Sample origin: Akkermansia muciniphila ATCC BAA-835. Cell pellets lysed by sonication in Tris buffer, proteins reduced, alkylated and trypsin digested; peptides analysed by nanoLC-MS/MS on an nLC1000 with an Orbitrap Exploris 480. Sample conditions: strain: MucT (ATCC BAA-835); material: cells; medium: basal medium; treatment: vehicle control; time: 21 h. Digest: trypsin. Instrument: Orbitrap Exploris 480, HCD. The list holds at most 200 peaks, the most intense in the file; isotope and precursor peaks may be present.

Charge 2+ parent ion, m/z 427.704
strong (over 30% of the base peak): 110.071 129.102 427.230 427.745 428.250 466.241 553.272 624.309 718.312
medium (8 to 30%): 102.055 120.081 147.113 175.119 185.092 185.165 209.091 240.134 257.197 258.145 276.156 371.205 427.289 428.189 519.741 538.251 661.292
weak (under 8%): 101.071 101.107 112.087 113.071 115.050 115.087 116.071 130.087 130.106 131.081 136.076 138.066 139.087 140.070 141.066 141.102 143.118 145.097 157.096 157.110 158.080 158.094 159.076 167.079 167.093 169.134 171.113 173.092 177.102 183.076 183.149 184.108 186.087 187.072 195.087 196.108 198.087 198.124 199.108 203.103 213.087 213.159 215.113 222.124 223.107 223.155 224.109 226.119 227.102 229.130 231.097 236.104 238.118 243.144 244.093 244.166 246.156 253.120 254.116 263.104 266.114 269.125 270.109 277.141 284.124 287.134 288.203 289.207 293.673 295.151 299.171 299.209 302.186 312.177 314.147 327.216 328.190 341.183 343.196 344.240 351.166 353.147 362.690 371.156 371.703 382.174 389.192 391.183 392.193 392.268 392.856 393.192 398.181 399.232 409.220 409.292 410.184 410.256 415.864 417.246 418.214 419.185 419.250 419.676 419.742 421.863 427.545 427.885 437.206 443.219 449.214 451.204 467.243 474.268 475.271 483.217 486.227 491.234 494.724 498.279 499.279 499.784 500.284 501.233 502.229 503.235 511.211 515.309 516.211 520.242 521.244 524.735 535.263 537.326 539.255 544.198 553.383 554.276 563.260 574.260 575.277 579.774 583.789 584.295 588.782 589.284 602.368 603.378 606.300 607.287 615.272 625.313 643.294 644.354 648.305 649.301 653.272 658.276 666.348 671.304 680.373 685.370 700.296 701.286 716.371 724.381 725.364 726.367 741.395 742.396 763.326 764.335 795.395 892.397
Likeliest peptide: ETASGYAR - 99%
Mods: none
Cleavages seen: 7 of 7
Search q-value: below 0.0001
Species: Akkermansia muciniphila
Order taken from the database: none
Peak identities: a1+ (102.055), immonium R-NH3 (112.087), immonium Y (136.076), y1-NH3+ (158.094), y1+ (175.119), a2+ (203.103), b2-H2O+ (213.087), y2-NH3+ (229.130), b2+ (231.097), y2+ (246.156), y5++ (277.141), b3-H2O+ (284.124), b4-H2O+ (371.156), y3-NH3+ (392.193), y3+ (409.220), y4-NH3+ (449.214), y4+ (466.241), y4+ iso1 (467.243), y5-H2O+ (535.263), y5+ (553.272), y5+ iso1 (554.276), y6-H2O+ (606.300), y6-NH3+ (607.287), y6+ (624.309), y6+ iso1 (625.313), y7+ (725.364), y7+ iso1 (726.367)